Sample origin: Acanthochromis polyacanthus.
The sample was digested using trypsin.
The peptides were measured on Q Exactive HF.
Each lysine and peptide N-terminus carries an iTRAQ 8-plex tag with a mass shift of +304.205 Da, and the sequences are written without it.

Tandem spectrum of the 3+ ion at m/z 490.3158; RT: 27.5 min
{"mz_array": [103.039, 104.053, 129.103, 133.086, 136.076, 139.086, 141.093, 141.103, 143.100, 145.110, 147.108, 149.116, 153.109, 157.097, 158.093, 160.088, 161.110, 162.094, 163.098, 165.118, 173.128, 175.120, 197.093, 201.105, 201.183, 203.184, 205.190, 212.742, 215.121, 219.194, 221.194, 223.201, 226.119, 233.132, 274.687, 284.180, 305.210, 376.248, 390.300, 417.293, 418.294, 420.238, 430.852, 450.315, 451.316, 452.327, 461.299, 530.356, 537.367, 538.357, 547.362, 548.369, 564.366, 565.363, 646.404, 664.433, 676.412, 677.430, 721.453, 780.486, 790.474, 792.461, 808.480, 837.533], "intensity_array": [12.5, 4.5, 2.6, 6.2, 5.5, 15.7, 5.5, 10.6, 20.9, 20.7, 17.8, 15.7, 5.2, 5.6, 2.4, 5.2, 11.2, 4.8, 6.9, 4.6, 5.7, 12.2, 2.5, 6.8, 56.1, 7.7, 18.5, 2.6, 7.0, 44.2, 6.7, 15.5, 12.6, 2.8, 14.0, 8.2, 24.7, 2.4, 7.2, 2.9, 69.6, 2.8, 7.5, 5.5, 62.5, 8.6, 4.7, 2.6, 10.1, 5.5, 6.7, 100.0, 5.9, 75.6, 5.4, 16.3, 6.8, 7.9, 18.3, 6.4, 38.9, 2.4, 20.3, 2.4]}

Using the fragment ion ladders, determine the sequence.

A neutral mass of 1467.926 Da follows from the precursor at m/z 490.3158 with charge 3+.

We read the b series from the N-terminus, starting from a proton (1.007):
b1 418.294: +417.287 = L/I with the terminal +304.21
b2 565.363: +147.069 = F
b3 664.433: +99.070 = V
b4 721.453: +57.020 = G
b5 808.480: +87.027 = S
Delta mass, final b ion to full peptide (MH+ minus water): 642.44 = a gap that this step does not resolve

So far the sequence reads LFVGS[gap 642.44], with masses in place of the unread parts. L is written for L/I.

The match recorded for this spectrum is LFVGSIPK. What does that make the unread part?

642.44 = IPK(itraq8) (calculated 642.437)
Its calculated mass is 1467.927 Da, and the precursor gives 1467.926.

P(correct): 99%
Labelled peaks: y2 548.37 | b2 565.36 | b1 418.29 | y1 451.32 | b5-H2O 790.47 | tag ion 305.21 | b5 808.48 | b4 721.45 | b3 664.43 | y2 2+ 274.69 | a2 537.37 | a1 390.30 | a5 780.49 | internal-VG 157.10 | internal-VG-CO 129.10 | y2-H2O 530.36